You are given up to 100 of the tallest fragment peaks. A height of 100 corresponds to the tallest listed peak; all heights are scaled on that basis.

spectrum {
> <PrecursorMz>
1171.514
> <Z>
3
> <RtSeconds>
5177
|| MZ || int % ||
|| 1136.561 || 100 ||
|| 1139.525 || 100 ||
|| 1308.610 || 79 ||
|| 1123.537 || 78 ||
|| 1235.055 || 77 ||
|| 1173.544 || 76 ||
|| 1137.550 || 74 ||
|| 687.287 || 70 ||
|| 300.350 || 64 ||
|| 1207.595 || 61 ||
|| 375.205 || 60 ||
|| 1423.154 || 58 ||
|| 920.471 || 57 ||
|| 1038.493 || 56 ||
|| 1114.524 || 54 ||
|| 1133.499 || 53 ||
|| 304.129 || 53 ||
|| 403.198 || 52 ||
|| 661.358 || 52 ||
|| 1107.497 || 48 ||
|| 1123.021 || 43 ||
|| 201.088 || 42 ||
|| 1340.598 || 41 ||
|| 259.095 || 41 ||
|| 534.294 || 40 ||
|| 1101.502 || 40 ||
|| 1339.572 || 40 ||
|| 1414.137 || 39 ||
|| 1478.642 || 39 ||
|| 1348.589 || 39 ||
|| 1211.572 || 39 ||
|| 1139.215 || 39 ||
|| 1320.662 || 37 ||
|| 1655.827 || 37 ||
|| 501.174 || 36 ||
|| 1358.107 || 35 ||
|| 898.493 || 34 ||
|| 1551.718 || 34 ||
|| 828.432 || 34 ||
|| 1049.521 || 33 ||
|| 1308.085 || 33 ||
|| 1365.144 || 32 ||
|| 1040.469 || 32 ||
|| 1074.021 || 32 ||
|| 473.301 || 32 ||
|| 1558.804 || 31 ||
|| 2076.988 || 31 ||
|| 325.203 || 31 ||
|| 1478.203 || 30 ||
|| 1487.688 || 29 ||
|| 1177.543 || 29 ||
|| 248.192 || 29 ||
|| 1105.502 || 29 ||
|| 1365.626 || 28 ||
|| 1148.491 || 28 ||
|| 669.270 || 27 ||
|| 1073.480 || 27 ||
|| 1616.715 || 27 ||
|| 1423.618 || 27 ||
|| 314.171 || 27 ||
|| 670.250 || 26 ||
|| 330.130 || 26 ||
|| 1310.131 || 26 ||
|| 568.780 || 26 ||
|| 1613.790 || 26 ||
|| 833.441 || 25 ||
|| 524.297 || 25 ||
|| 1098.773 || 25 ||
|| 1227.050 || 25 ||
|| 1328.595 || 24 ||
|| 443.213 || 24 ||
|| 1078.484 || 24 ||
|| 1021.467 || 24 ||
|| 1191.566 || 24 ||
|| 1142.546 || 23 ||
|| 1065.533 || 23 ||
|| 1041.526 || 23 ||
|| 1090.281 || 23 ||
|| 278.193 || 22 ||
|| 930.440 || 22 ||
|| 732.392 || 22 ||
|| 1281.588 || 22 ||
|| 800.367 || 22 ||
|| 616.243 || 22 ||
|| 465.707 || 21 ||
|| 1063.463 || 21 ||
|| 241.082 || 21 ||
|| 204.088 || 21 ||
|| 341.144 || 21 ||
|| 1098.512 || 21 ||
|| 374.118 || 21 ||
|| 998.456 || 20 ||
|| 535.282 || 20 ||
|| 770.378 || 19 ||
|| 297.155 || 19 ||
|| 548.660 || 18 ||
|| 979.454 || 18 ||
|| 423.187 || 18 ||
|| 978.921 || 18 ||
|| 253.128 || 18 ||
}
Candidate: LAEEEDLFDS[+79.9663]AHPEEGDLDLASESTAHAQSSK[+4.0251] (prob. 99%)
PTMs: phosphorylation on S10 and a SILAC label on K32
Calculated mass: 3511.5090 Da
Intensity explained: 25%
Backbone bonds with an ion: 16 of 31
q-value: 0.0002
Residues whose order the peaks leave open: L1-E3, E5-D6, F8-S10, A11-H12, P13-D19, A28-Q29, S30-K32
Annotation: 1136.561: y11; 687.287: b6; 1207.595: y12; 920.471: y9; 1038.493: y20^2; 661.358: y6; 1339.572: b12-H3PO4; 1348.589: y25-NH3^2; 1320.662: y13; 1049.521: y10; 1308.085: y25-H3PO4^2; 325.203: y3; 669.270: b6-H2O; 314.171: b3; 330.130: AEE internal; 568.780: y11^2; 833.441: y8; 524.297: y5; 443.213: b4; 1142.546: y22^2; 732.392: y7; 800.367: b7; 1098.512: y21-NH3^2; 374.118: EED internal

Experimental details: organism=Homo sapiens. Proteins were digested with trypsin. Recorded with HCD fragmentation (instrument: Q Exactive HF-X).